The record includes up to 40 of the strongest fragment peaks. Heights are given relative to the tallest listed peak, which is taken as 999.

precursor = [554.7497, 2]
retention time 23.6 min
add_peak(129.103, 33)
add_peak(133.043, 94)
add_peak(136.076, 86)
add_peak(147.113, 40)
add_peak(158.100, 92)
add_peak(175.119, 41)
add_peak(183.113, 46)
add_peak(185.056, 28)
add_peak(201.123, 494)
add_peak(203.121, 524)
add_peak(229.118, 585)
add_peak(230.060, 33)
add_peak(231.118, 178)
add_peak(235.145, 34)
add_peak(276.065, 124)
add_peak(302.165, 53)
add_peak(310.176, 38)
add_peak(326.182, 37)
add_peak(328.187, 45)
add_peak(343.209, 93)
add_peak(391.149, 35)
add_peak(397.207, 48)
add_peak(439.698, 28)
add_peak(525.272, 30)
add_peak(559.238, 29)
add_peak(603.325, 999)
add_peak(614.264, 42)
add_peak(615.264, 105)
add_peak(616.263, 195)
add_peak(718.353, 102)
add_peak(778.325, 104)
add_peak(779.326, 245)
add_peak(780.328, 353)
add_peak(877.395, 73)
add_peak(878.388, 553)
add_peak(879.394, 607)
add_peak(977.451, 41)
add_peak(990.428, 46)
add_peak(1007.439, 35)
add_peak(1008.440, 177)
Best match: MVC(cam)DPYPAR
Chance of being right: 0.99
Chemical formula: C47H73N13O14S2; Calculated mass: 1107.4841 Da; Precursor mass error: +0.6 ppm; Stretches of unproven order: P5-Y6, P7-A8
What each peak is: 133.043 imm C(cam), 136.076 imm Y, 175.119 y1, 203.121 a2, 231.118 b2, 276.065 C(cam)D internal, 302.165 y5^2, 326.182 y3-17, 343.209 y3, 391.149 b3, 439.698 y7^2, 603.325 y5, 718.353 y6, 878.388 y7, 879.394 y7+i, 977.451 y8

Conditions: Sample conditions: run type: standard. Fragmentation type: HCD. These are synthetic peptides, not a digest.